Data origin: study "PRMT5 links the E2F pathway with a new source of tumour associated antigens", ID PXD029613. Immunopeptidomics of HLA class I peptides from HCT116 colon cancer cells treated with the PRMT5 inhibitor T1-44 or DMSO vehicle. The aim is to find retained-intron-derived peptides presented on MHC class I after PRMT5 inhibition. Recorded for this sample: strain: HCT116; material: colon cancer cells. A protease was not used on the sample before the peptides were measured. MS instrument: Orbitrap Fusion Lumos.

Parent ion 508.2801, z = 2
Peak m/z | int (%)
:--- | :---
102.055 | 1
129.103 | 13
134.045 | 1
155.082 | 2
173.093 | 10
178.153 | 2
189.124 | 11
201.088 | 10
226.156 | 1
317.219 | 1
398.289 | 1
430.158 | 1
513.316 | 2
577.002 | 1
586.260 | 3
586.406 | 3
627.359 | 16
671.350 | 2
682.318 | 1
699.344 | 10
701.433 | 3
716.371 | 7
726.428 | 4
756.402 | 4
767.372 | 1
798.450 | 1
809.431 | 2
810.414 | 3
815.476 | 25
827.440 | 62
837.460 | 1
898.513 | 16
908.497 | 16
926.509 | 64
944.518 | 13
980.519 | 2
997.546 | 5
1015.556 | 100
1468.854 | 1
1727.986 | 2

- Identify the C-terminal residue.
  Alanine, A.

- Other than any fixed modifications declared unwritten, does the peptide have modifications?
  Negative.

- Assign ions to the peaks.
  - 189.124: y2 +VA
- 317.219: y3 +K
- 586.406: y5 +RL
- 701.433: y6 +D
- 815.476: y7 +N
- 944.518: y8 +E
- 201.088: b2 +AE
- 430.158: b4 +ND
- 586.260: b5 +R
- 699.344: b6 +L
- 827.440: b7 +K
- 926.509: b8 +V
- 798.450: y7-NH3
- 682.318: b6-NH3
- 809.431: b7-H2O
- 810.414: b7-NH3
- 908.497: b8-H2O
- 173.093: a2
- 671.350: a6
- 898.513: a8
- 1015.556: p
- 398.289: int RLK
- 513.316: int DRLK
- 102.055: imm E

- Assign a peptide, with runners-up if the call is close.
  {"AENDRLKVA": 0.99}

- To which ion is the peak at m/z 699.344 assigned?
  m/z 699.344 is b6: the first 6 residues (AENDRL), charge 1+.

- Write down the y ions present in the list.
  y2, y3, y5, y6, y7 and y8.